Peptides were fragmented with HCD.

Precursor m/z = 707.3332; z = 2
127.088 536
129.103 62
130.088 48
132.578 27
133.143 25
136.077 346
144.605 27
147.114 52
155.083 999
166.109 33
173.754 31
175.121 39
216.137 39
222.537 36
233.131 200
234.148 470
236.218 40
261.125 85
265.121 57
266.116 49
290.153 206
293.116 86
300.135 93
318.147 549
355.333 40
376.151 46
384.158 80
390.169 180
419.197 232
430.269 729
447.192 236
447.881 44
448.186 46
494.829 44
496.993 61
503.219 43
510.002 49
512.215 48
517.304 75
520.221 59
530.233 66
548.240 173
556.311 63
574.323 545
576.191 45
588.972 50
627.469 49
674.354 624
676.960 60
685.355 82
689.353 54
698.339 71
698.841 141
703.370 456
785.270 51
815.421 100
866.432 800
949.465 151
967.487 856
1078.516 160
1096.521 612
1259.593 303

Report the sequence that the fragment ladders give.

The precursor at m/z 707.3332, charge 2+, has a neutral mass of 1412.652 Da.

y series, C-terminal residue first, counted from water plus a proton (19.018):
y1 147.114: +128.096 = K
y2 234.148: +87.034 = S
y4 430.269: +196.121 = a gap (could be P + V, in either order)
y5 517.304: +87.035 = S
y6 574.323: +57.019 = G
y7 703.370: +129.047 = E
y8 866.432: +163.062 = Y
y9 967.487: +101.055 = T
y10 1096.521: +129.034 = E
y11 1259.593: +163.072 = Y
Spacing between the final y ion and MH+: 154.07 = a gap (could be G + P, in either order)

b ladder as read from the N-terminus, with a proton (1.007) as the base:
b2 155.083: +154.076 = a gap (could be G + P, in either order)
b3 318.147: +163.064 = Y
b4 447.192: +129.045 = E
b5 548.240: +101.048 = T

Result: <gap 154.076>YETYEGS<gap 196.121>SK, incomplete where a mass is shown.

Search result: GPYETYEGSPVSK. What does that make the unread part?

154.076 Da is GP, whose residues add up to 154.074.
196.121 Da is PV, whose residues add up to 196.121.
Total: 1412.646 Da calculated, 1412.652 Da from the precursor.

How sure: almost certain, 99%
Marked peaks:
147.11: y1
234.15: y2
430.27: y4
517.30: y5
574.32: y6
703.37: y7
866.43: y8
967.49: y9
1096.52: y10
1259.59: y11
155.08: b2
318.15: b3
447.19: b4
548.24: b5
129.10: y1-H2O
130.09: y1-NH3
216.14: y2-H2O
556.31: y6-H2O
685.36: y7-H2O
949.47: y9-H2O
1078.52: y10-H2O
300.14: b3-H2O
530.23: b5-H2O
127.09: a2
290.15: a3
419.20: a4
698.34: precursor-H2O^2
233.13: int(PY-CO)
261.13: int(PY)
265.12: int(TY)
293.12: int(YE)
390.17: int(PYE)
136.08: imm Y